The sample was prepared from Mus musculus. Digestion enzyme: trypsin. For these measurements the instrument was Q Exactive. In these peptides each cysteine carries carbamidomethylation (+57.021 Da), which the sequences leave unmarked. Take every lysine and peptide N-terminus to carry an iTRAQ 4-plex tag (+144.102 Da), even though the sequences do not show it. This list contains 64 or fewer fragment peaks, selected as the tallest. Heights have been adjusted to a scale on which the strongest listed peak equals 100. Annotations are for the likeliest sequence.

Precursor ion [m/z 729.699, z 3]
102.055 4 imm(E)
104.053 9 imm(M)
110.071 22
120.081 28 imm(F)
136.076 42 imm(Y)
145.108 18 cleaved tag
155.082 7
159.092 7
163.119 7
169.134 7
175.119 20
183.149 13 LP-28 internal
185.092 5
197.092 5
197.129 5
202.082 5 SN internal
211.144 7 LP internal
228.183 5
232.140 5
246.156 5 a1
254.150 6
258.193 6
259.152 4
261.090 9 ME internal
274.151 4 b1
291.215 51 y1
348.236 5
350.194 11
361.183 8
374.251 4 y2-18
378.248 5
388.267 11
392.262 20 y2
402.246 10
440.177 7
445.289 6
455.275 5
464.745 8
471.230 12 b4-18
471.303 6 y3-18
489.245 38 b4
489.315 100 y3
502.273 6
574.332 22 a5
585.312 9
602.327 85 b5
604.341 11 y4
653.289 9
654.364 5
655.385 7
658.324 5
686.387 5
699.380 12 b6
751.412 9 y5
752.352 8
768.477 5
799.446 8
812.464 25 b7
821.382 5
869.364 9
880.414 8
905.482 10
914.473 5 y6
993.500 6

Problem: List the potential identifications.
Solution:
1. EASGLPIMESNYFDPTK [almost certain, 99%]

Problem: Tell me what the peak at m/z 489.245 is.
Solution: The peak at m/z 489.245 is b4: the first 4 residues (EASG), charge 1+.